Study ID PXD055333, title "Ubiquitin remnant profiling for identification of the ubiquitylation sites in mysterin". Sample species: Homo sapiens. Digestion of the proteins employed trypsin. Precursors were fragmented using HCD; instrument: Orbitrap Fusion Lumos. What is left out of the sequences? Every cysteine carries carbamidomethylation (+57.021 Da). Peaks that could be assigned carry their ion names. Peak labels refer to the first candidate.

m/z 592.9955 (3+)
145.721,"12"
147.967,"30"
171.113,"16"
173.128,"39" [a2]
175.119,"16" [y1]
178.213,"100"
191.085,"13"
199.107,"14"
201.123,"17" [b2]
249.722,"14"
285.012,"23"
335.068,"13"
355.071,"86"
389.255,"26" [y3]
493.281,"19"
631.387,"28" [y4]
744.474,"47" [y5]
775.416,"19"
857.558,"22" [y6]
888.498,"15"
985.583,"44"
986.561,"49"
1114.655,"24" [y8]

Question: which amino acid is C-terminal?
That is arginine (R).

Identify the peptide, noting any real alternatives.
#1 LSMSLMEQLLK(+114.04)TLR: very high

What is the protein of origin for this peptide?
Nucleoporin NUP188 (NUP188, Q5SRE5), residues 1399 to 1412.

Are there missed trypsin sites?
None were missed.

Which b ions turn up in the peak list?
b2.